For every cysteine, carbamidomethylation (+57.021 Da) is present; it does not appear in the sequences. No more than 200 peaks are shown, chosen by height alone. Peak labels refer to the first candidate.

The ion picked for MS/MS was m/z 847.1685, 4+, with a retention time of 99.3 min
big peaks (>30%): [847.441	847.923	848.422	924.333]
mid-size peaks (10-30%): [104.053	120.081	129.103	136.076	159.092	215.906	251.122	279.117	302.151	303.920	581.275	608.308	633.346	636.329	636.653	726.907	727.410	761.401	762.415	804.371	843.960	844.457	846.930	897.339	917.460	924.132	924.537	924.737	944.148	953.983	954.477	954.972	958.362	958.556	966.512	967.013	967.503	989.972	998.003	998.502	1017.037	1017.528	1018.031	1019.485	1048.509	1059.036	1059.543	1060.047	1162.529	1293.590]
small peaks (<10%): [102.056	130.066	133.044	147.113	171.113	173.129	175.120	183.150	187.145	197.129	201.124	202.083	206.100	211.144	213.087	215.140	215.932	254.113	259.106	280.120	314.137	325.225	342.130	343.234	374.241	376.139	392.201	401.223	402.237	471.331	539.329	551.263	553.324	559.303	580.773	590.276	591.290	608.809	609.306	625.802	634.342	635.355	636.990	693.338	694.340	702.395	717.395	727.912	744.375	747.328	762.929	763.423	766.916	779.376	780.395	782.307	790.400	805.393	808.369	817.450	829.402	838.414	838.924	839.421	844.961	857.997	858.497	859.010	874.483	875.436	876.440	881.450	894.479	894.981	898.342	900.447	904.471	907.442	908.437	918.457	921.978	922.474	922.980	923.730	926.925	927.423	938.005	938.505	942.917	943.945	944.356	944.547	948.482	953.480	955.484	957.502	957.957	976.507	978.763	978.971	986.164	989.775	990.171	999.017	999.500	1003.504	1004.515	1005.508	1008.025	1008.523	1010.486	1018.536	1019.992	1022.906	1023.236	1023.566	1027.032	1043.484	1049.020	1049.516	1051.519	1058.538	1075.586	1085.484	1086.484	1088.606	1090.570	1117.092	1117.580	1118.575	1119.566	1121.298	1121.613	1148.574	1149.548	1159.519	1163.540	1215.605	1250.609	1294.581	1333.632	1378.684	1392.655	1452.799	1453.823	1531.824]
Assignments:
102.056 → imm. E
129.103 → y1-H2O
133.044 → imm. C(cam)
136.076 → imm. Y
147.113 → y1
159.092 → imm. W
171.113 → b2
374.241 → y3
551.263 → y9-NH3^2
608.308 → y10^2
608.809 → y10^2 M+1
609.306 → y10^2 M+2
633.346 → y5
744.375 → y6-NH3
761.401 → y6
874.483 → y7
998.003 → y16^2
998.502 → y16^2 M+1
1148.574 → y19^2
1159.519 → b12-H2O
1215.605 → y10
1378.684 → y11
Interpretation: LGSTCLASGWGSITPVKYEYPDELQCVNLK (prob. 90%)
Molecular formula: C150H233N37O48S2
Precursor mass error: +2.3 ppm
Intensity explained: 10%
Bond coverage: 10 of 29
Protein: Kallikrein-1 (Klk1, P15947)
Protein's organism: Mus musculus
Neutral mass: 3384.645 Da
Order not shown by the fragments: L1-G2, S3-G11, S12-T14, P15-E19, P21-E23, C26-V27, N28-L29

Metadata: This sample is of Mus musculus origin. Sample details: genotype: wild type; health: healthy. The peptides result from digestion with trypsin. For these measurements the instrument was Q Exactive HF-X and fragmentation was done by HCD.